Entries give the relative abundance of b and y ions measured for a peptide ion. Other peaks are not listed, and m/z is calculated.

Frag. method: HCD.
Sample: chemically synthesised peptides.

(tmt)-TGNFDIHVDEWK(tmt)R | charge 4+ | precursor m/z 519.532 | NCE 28
175.1190 (rel. 3.7) <y1>;
331.2179 (rel. 1.9) <b1>;
359.7317 (rel. 11.1) <y3(2+)>;
388.2393 (rel. 3.7) <b2>;
400.2225 (rel. 61.1) <y7(3+)>;
424.2530 (rel. 31.5) <y4(2+)>;
437.9172 (rel. 100.0) <y8(3+)>;
476.2595 (rel. 3.7) <y9(3+)>;
481.7665 (rel. 22.2) <y5(2+)>;
502.2823 (rel. 27.8) <b3>;
507.7639 (rel. 16.7) <b7(2+)>;
525.2823 (rel. 3.7) <y10(3+)>;
531.3007 (rel. 79.6) <y6(2+)>;
557.2982 (rel. 1.9) <b8(2+)>;
599.8301 (rel. 70.4) <y7(2+)>;
614.8116 (rel. 11.1) <b9(2+)>;
634.3368 (rel. 7.4) <b12(3+)>;
649.3507 (rel. 5.6) <b4>;
656.3722 (rel. 16.7) <y8(2+)>;
679.3329 (rel. 3.7) <b10(2+)>;
713.8857 (rel. 9.3) <y9(2+)>;
764.3776 (rel. 75.9) <b5>;
877.4617 (rel. 14.8) <b6>

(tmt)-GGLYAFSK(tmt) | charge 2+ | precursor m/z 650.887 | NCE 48
287.1917 (rel. 34.0) <b1>;
344.2131 (rel. 100.0) <b2>;
376.2757 (rel. 14.0) <y1>;
457.2972 (rel. 84.0) <b3>;
463.3078 (rel. 17.0) <y2>;
610.3762 (rel. 8.0) <y3>;
620.3605 (rel. 49.0) <b4>;
681.4133 (rel. 5.0) <y4>;
691.3976 (rel. 14.0) <b5>;
838.4661 (rel. 2.0) <b6>;
844.4766 (rel. 1.0) <y5>

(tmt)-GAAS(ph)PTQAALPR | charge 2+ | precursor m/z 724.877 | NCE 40
175.1190 (rel. 100.0) <y1>;
272.1717 (rel. 43.0) <y2>;
287.1917 (rel. 40.0) <b1>;
358.2288 (rel. 42.0) <b2>;
385.2558 (rel. 13.0) <y3>;
429.2659 (rel. 26.0) <b3>;
456.2929 (rel. 5.0) <y4>;
527.3300 (rel. 11.0) <y5>;
655.3886 (rel. 8.0) <y6>;
853.4890 (rel. 44.0) <y8>

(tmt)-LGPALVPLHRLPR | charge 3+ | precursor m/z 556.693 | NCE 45
175.1190 (rel. 39.0) <y1>;
271.1821 (rel. 2.0) <y4(2+)>;
272.1717 (rel. 16.0) <y2>;
339.7115 (rel. 5.0) <y5(2+)>;
343.2543 (rel. 34.0) <b1>;
385.2558 (rel. 13.0) <y3>;
396.2536 (rel. 1.0) <y6(2+)>;
400.2757 (rel. 48.0) <b2>;
444.7800 (rel. 10.0) <y7(2+)>;
494.3141 (rel. 4.0) <y8(2+)>;
497.3285 (rel. 7.0) <b3>;
568.3656 (rel. 100.0) <b4>;
634.9011 (rel. 4.0) <y11(2+)>;
663.4119 (rel. 7.0) <y12(2+)>;
678.4158 (rel. 3.0) <y5>;
681.4497 (rel. 44.0) <b5>;
780.5181 (rel. 11.0) <b6>;
791.4999 (rel. 3.0) <y6>;
888.5526 (rel. 21.0) <y7>;
987.6210 (rel. 3.0) <y8>;
1100.7051 (rel. 2.0) <y9>;
1171.7422 (rel. 2.0) <y10>